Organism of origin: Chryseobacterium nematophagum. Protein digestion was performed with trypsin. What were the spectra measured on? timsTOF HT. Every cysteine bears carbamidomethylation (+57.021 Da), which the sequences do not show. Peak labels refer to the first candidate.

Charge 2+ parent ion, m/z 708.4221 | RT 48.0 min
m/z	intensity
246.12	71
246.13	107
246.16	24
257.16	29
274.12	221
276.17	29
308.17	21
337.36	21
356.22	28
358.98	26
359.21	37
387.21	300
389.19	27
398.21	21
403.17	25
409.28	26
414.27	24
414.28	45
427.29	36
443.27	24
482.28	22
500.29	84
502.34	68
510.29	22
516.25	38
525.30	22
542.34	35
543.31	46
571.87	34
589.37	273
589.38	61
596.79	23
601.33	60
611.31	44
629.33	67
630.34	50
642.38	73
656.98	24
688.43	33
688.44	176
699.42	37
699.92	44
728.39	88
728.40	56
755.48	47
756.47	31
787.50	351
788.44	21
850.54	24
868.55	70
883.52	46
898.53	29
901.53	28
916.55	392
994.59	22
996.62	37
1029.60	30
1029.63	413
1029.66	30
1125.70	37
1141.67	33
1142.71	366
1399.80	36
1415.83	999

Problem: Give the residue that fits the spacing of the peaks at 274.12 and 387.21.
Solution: The spacing of 113.09 matches leucine or isoleucine (L/I), whose residue mass is 113.08.

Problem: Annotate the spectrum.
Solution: y4 (502.34); y5 +S (589.37); y6 +V (688.44); y7 +V (787.50); y8 +E (916.55); y9 +L (1029.63); y10 +L (1142.71); b2 +CI (274.12); b3 +L (387.21); b4 +L (500.29); b5 +E (629.33); b6 +V (728.40); b10 (1141.67); y8-H2O (898.53); y10-NH3 (1125.70); b4-H2O (482.28); b5-H2O (611.31); a2 (246.13); a3 (359.21); a5 (601.33); precursor-H2O++ (699.42); precursor-NH3++ (699.92); precursor (1415.83); internal-LLE (356.22); internal-VVSK (414.27)

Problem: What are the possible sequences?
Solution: CILLEVVSKVQK
Estimated probability: 99%